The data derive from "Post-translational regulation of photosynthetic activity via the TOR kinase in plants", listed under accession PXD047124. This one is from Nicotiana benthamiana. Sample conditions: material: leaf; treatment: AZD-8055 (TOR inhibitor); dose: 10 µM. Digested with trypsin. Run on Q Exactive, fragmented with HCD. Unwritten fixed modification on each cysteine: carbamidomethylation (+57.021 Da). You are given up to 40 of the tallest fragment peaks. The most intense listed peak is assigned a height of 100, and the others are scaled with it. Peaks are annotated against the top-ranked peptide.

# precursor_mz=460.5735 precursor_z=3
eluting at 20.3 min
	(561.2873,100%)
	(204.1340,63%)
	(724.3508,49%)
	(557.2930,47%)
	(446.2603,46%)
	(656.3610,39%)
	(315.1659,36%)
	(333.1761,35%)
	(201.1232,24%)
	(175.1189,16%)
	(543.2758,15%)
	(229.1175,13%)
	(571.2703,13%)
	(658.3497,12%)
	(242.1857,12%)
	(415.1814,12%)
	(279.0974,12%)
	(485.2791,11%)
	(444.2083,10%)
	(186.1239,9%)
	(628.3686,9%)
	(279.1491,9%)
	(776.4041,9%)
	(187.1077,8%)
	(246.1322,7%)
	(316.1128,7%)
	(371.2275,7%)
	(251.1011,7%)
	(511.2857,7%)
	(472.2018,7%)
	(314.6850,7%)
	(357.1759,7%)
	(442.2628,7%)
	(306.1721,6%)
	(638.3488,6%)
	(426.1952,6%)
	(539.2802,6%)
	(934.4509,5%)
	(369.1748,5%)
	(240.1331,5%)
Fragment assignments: 204.1340: y2 +GK, 333.1761: y3 +E, 446.2603: y4 +L, 561.2873: y5 +D, 724.3508: y6 +Y, 242.1857: b2 +LK, 371.2275: b3 +E, 442.2628: b4 +A, 557.2930: b5 +D, 279.1491: b5²⁺, 656.3610: b6 +V, 934.4509: b8 +YD, 186.1239: y2-H2O, 187.1077: y2-NH3, 315.1659: y3-H2O, 543.2758: y5-H2O, 539.2802: b5-H2O, 638.3488: b6-H2O, 628.3686: a6, 201.1232: int. DL-CO, 229.1175: int. DL, 251.1011: int. YD-CO, 279.0974: int. YD, 316.1128: int. EAD, 415.1814: int. EADV, 444.2083: int. KEAD
First choice: LKEADVYDLEGK - confident, 99%
Mods: none; Molecular formula: C61H98N14O22; Calculated mass: 1378.6980 Da; Precursor error: +0.5 ppm; Explained intensity: 83%; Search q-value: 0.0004; Order not fixed by the main ion series: L1-K2, G11-K12